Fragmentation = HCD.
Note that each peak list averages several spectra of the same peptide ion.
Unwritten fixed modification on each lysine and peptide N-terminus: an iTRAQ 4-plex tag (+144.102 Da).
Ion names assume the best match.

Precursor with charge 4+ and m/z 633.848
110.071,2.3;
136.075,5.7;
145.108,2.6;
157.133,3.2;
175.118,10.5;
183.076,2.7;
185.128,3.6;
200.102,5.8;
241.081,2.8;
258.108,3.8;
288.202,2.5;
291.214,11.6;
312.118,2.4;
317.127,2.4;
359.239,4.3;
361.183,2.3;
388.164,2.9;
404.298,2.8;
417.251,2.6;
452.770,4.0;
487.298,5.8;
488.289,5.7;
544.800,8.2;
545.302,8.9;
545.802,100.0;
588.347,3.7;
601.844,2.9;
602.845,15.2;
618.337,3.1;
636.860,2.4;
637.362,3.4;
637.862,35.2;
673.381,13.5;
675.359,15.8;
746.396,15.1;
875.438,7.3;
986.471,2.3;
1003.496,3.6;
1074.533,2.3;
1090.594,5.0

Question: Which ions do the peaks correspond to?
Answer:
145.108	tag ion
157.133	internal IA-CO
175.118	y1
185.128	internal IA
200.102	internal AQ
258.108	internal QE
288.202	y2
317.127	internal GMQ
359.239	y3
361.183	b2
388.164	internal AGMQ
417.251	b5++
452.770	b6++
487.298	y4
488.289	b7++
545.802	b8++
588.347	internal DKIS
618.337	y5
637.862	b10++
673.381	b11++
675.359	y6
746.396	y7
875.438	y8
986.471	y9-NH3
1003.496	y9
1074.533	y10
1090.594	b8

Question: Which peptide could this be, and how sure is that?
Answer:
1. TDKISAADIAAIAQEAGMQAIR: 99%